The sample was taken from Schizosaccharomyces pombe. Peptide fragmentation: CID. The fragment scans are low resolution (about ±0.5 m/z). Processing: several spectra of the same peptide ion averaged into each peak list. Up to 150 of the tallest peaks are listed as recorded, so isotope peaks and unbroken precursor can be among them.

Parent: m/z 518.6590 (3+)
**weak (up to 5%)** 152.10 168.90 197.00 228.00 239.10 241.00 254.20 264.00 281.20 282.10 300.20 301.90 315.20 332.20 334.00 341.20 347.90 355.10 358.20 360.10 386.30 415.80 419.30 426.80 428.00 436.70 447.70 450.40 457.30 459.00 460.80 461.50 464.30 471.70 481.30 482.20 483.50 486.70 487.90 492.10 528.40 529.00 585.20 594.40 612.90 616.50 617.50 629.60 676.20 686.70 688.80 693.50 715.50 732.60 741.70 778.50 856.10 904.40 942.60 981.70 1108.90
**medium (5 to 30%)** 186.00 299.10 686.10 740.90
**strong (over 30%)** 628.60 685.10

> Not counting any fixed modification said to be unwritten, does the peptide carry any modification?
Negative.

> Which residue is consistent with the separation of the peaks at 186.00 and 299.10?
That is a gap of 113.10, so it matches leucine or isoleucine (L/I) (residue mass 113.08).

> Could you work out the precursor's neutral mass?
1552.955 Da, obtained as 3 × (m/z − 1.00728).

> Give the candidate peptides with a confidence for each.
GQLSLLNIVVELKK (99%)

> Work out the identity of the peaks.
528.40 y9++
585.20 y10++
628.60 y11++
685.10 y12++
186.00 b2+
299.10 b3+
676.20 y12-H2O++
168.90 b2-NH3+
281.20 b3-H2O+

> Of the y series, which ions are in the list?
y9, y10, y11 and y12.

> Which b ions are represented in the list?
b2 and b3.

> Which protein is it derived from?
Chromodomain helicase hrp1 (hrp1, Q9US25), residues 656 to 669.